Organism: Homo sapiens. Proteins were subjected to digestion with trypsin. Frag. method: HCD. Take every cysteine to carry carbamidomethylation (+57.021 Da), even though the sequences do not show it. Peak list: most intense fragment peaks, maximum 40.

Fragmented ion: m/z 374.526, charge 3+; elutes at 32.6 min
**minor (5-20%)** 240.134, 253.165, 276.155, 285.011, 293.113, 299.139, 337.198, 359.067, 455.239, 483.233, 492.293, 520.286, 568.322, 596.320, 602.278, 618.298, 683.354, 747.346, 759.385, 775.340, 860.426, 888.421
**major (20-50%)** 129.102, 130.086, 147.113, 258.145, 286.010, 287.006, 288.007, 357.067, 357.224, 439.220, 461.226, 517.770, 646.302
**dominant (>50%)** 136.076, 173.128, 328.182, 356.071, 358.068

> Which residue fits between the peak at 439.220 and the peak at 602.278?
Gap of 163.058 observed, consistent with residue mass 163.063 for tyrosine (Y).

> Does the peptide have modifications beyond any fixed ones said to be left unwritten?
No modifications to list.

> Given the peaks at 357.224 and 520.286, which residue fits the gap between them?
The gap is 163.062, which matches tyrosine (Y), residue mass 163.063.

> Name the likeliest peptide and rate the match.
SLRYYYEK 0.99

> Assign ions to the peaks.
129.10 (y1-H2O); 130.09 (y1-NH3); 136.08 (Y immonium); 147.11 (y1); 173.13 (a2); 258.15 (y2-H2O); 276.16 (y2); 293.11 (int. YE); 357.22 (b3); 439.22 (y3); 461.23 (y6(2+)); 483.23 (int. RYY); 492.29 (a4); 517.77 (y7(2+)); 520.29 (b4); 596.32 (int. LRYY); 602.28 (y4); 646.30 (int. RYYY); 683.35 (b5); 747.35 (y5-H2O)

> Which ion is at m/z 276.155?
You are looking at y2 at m/z 276.155, which corresponds to the last 2 residues (EK), charge 1+.